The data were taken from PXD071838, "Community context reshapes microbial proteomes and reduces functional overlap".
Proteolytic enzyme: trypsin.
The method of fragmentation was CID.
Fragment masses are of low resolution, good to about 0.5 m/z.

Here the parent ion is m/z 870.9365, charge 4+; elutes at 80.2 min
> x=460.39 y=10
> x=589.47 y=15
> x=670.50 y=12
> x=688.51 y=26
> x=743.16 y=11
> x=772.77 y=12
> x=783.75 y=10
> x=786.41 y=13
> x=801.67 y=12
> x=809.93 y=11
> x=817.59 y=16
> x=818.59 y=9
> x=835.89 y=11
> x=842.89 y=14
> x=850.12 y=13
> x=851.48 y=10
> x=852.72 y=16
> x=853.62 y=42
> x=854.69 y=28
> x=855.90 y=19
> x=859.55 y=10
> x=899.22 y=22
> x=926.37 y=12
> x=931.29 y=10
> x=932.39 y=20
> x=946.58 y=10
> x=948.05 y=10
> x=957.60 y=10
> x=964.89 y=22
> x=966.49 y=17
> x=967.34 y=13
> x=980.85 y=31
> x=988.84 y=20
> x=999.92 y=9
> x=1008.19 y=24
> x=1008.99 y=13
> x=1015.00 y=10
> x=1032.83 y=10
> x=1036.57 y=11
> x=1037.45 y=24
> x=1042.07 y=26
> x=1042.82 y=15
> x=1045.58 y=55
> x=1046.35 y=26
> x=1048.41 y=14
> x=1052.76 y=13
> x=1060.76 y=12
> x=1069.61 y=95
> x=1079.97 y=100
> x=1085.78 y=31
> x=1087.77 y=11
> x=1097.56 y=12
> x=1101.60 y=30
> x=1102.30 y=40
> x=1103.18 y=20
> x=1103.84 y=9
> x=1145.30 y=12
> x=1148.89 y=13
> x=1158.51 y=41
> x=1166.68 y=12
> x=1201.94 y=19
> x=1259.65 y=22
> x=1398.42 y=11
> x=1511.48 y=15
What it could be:
#1 ILIVEDEEAIADLEKDYLELSDFEVEIATR	very likely, 90%
Error: -8.0 ppm
Share of listed intensity explained: 31%
Bond coverage: 10 of 29
Species: Butyrivibrio fibrisolvens
Order taken from the database: I1-D12, L13-D16, E19-L20, D22-F23, I27-R30
Peak assignments:
> x=460.39 y=10 "y4"
> x=589.47 y=15 "y5"
> x=670.50 y=12 "unknown"
> x=688.51 y=26 "y6"
> x=743.16 y=11 "unknown"
> x=772.77 y=12 "unknown"
> x=783.75 y=10 "unknown"
> x=786.41 y=13 "unknown"
> x=801.67 y=12 "unknown"
> x=809.93 y=11 "unknown"
> x=817.59 y=16 "y7"
> x=818.59 y=9 "y7 M+1"
> x=835.89 y=11 "unknown"
> x=842.89 y=14 "unknown"
> x=850.12 y=13 "unknown"
> x=851.48 y=10 "unknown"
> x=852.72 y=16 "unknown"
> x=853.62 y=42 "unknown"
> x=854.69 y=28 "unknown"
> x=855.90 y=19 "unknown"
> x=859.55 y=10 "unknown"
> x=899.22 y=22 "b16++"
> x=926.37 y=12 "unknown"
> x=931.29 y=10 "unknown"
> x=932.39 y=20 "unknown"
> x=946.58 y=10 "unknown"
> x=948.05 y=10 "unknown"
> x=957.60 y=10 "unknown"
> x=964.89 y=22 "y16++ or y8"
> x=966.49 y=17 "unknown"
> x=967.34 y=13 "unknown"
> x=980.85 y=31 "b17++"
> x=988.84 y=20 "unknown"
> x=999.92 y=9 "unknown"
> x=1008.19 y=24 "unknown"
> x=1008.99 y=13 "unknown"
> x=1015.00 y=10 "unknown"
> x=1032.83 y=10 "unknown"
> x=1036.57 y=11 "unknown"
> x=1037.45 y=24 "b18++"
> x=1042.07 y=26 "unknown"
> x=1042.82 y=15 "unknown"
> x=1045.58 y=55 "unknown"
> x=1046.35 y=26 "unknown"
> x=1048.41 y=14 "unknown"
> x=1052.76 y=13 "unknown"
> x=1060.76 y=12 "unknown"
> x=1069.61 y=95 "unknown"
> x=1079.97 y=100 "y9"
> x=1085.78 y=31 "y18++"
> x=1087.77 y=11 "unknown"
> x=1097.56 y=12 "unknown"
> x=1101.60 y=30 "unknown"
> x=1102.30 y=40 "unknown"
> x=1103.18 y=20 "unknown"
> x=1103.84 y=9 "unknown"
> x=1145.30 y=12 "unknown"
> x=1148.89 y=13 "unknown"
> x=1158.51 y=41 "b20++"
> x=1166.68 y=12 "y10"
> x=1201.94 y=19 "b21++"
> x=1259.65 y=22 "unknown"
> x=1398.42 y=11 "unknown"
> x=1511.48 y=15 "b26++"